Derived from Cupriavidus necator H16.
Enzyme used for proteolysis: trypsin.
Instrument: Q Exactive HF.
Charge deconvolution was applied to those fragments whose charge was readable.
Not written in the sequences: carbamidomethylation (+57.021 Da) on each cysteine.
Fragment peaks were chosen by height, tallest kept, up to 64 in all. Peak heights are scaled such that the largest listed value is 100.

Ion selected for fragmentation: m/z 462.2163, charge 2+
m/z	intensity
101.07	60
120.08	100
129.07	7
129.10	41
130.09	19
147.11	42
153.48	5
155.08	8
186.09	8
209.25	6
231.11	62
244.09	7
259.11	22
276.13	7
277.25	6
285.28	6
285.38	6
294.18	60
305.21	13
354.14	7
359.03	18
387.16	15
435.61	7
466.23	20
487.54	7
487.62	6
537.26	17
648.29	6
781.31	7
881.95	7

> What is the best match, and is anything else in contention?
[Gln->pyro-Glu]-QFQAGDFK
Confidence: very high, 99%

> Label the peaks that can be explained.
mz,ion
101.07,immonium Q
120.08,immonium F
129.07,int AG
129.10,y1-H2O
130.09,y1-NH3
147.11,y1
231.11,a2
244.09,int AGD
259.11,b2
276.13,int FQ
294.18,y2
387.16,b3
466.23,y4
537.26,y5

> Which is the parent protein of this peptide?
Cell division coordinator CpoB (cpoB, Q0K7W7), residues 141 to 148.

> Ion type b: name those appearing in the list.
b2 and b3.

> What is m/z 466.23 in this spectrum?
m/z 466.23 corresponds to y4, i.e. the last 4 residues (GDFK), charge 1+.